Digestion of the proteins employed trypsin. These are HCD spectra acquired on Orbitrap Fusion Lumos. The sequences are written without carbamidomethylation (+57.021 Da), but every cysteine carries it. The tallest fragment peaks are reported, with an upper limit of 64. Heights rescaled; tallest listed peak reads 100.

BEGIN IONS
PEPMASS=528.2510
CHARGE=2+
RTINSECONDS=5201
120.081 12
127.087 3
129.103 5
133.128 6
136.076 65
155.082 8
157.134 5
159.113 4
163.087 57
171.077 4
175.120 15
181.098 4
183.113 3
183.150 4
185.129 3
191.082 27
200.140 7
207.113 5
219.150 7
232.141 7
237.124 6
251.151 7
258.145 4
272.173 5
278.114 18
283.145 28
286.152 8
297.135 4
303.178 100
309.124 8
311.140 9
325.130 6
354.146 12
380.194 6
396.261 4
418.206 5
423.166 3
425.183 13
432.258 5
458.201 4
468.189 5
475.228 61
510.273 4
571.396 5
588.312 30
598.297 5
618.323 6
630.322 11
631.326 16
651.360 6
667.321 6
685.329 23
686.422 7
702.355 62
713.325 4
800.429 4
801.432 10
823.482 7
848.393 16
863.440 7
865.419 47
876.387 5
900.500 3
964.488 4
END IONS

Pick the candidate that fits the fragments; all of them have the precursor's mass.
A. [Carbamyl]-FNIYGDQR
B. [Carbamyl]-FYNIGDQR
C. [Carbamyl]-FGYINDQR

The answer is [Carbamyl]-FYNIGDQR, option B.

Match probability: 0.90
Interpreted peaks:
303.178,y2
136.076,Imm-Y
702.355,y6
475.228,y4
163.087,a1
865.419,y7
588.312,y5
191.082,b1
685.329,y6-17
278.114,internal YN
848.393,y7-17
175.120,y1
354.146,b2
120.081,Imm-F
286.152,y2-17
418.206,y3
468.189,b3
458.201,y4-17